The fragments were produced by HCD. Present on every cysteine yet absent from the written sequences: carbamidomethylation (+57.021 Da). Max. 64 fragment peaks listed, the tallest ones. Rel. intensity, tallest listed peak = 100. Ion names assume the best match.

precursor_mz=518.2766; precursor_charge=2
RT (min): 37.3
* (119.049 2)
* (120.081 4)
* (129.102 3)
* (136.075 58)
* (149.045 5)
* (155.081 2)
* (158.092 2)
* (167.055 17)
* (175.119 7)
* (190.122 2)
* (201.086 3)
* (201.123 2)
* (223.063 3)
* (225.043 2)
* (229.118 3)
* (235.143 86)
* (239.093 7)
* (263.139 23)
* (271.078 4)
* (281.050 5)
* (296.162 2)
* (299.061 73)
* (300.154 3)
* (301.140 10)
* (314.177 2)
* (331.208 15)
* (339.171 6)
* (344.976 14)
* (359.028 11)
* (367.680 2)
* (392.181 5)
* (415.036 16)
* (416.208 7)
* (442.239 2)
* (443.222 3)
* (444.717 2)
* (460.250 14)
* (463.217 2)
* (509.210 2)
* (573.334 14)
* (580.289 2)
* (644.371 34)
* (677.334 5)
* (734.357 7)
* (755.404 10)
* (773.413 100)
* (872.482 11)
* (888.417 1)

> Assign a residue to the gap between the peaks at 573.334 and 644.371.
The spacing of 71.037 matches alanine (A), whose residue mass is 71.037.

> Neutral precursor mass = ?
1034.539 Da. Working: subtract the proton mass 1.00728 from the m/z, then multiply by 2.

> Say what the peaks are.
* 175.119 = y1 +R
* 331.208 = y3 +GV
* 460.250 = y4 +E
* 573.334 = y5 +I
* 644.371 = y6 +A
* 773.413 = y7 +E
* 872.482 = y8 +V
* 263.139 = b2 +YV
* 392.181 = b3 +E
* 463.217 = b4 +A
* 158.092 = y1-17
* 442.239 = y4-18
* 443.222 = y4-17
* 755.404 = y7-18
* 235.143 = a2
* 201.086 = internal-EA
* 201.123 = internal-VE-28
* 229.118 = internal-VE
* 300.154 = internal-VEA
* 136.075 = immonium Y

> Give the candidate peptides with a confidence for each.
YVEAIEGVR
ID confidence: confident

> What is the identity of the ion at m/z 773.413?
m/z 773.413: y7, the last 7 residues (EAIEGVR), charge 1+.

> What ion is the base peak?
m/z 773.413 is y7: the last 7 residues (EAIEGVR), charge 1+.

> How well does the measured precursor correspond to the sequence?
The expected m/z is 518.2771, making the error -1.0 ppm.